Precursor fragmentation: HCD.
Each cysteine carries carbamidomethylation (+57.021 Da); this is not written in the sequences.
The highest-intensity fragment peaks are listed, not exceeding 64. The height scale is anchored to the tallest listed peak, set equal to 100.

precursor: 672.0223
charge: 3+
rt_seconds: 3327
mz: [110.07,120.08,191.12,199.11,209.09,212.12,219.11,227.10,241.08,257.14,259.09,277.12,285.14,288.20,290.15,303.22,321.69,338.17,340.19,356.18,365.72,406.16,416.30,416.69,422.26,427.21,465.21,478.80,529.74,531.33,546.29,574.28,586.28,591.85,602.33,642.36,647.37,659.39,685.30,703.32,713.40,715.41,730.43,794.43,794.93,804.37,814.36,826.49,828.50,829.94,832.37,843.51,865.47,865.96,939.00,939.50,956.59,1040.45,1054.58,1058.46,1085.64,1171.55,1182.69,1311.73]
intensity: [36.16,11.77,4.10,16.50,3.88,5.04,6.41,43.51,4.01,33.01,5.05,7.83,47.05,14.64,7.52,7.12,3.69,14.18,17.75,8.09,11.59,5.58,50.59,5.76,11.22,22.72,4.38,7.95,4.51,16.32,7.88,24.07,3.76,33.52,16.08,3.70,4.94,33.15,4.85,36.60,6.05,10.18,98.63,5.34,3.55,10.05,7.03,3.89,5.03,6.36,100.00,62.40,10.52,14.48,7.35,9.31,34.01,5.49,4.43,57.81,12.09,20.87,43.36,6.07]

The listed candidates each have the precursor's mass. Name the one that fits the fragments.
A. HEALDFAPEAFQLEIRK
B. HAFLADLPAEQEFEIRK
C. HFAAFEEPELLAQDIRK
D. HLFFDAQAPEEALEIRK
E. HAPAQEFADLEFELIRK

Answer: C
Counting the matched b and y ions gives 3 for A, 6 for B, 29 for C, 4 for D and 3 for E.

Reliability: 0.99
Assigned peaks:
b7 832.37
y6 730.43
y7 843.51
b9 1058.46
y3 416.30
b2 285.14
EP internal 227.10
y10 1182.69
b6 703.32
immonium H 110.07
y8 956.59
y10++ 591.85
y5 659.39
a2 257.14
b5 574.28
b4 427.21
b10 1171.55
PEL internal 340.19
EP-CO internal 199.11
y15++ isotope 865.96
b3-H2O 338.17
y9 1085.64
immonium F 120.08
y6++ 365.72
y7++ 422.26
y15++ 865.47
a7 804.37
y16++ isotope 939.50
b3 356.18
y8++ 478.80
a5 546.29
FE internal 277.12
FAA internal 290.15
y16++ 939.00
y2 303.22
b7-H2O 814.36
FA internal 219.11
y14++ 829.94
y11 1311.73
y6-NH3 713.40
b7++ 416.69
FEE internal 406.16
b9-H2O 1040.45
y13++ 794.43
EE internal 259.09
y11-H2O++ 647.37
b9++ 529.74
b8++ 465.21
FA-CO internal 191.12
EE-H2O internal 241.08
y7-NH3 826.49
EP-H2O internal 209.09
b10++ 586.28
y5-NH3 642.36
y5-NH3++ 321.69